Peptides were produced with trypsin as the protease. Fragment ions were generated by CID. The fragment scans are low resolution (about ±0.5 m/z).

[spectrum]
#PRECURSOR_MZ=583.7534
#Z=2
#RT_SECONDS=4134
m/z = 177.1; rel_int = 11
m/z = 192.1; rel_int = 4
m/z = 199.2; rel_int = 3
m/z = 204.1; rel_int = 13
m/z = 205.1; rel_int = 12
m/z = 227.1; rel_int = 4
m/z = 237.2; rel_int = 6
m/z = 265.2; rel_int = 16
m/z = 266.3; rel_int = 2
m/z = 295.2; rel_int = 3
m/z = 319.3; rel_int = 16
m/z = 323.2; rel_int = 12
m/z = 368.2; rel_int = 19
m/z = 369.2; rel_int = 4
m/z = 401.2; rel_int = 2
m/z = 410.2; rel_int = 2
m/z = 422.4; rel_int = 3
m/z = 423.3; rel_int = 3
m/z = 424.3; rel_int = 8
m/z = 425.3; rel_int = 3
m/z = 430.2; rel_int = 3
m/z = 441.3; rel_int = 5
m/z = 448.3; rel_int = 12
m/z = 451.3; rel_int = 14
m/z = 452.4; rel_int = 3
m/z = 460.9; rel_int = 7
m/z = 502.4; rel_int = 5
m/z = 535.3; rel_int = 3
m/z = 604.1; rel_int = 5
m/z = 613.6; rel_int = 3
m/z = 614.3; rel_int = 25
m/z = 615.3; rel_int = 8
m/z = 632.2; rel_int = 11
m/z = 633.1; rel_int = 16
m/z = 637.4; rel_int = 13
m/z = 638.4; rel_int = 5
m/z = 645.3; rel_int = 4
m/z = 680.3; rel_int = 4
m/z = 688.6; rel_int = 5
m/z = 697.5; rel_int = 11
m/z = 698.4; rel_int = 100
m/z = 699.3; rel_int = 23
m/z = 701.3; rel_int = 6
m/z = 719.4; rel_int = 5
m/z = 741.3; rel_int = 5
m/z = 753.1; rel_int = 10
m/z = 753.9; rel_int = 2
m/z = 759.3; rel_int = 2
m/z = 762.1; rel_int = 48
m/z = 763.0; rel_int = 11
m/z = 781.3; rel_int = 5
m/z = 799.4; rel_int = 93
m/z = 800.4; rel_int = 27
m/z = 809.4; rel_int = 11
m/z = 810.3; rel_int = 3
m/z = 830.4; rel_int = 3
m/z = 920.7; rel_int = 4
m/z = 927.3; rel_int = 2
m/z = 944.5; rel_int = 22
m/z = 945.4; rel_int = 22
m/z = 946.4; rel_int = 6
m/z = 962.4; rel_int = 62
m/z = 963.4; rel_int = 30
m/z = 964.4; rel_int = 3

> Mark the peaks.
204.1: y2
319.3: y3
448.3: y4
535.3: y5
698.4: y6
799.4: y7
962.4: y8
205.1: b2
368.2: b3
632.2: b5
719.4: b6
963.4: b8
430.2: y4-H2O
680.3: y6-H2O
781.3: y7-H2O
944.5: y8-H2O
451.3: b4-H2O
614.3: b5-H2O
701.3: b6-H2O
830.4: b7-H2O
177.1: a2
441.3: a4
369.2: b3 iso1
452.4: b4-H2O iso1
615.3: b5-H2O iso1
699.3: y6 iso1
800.4: y7 iso1
964.4: b8 iso1

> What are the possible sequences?
GFYTYSEDGK (very strong, 99%)

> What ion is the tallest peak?
The peak at m/z 698.4 is y6: the last 6 residues (YSEDGK), charge 1+.

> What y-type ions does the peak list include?
y2, y3, y4, y5, y6, y7 and y8.

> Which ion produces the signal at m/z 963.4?
For m/z 963.4, the assignment is b8: the first 8 residues (GFYTYSED), charge 1+.

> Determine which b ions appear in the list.
b2, b3, b5, b6 and b8.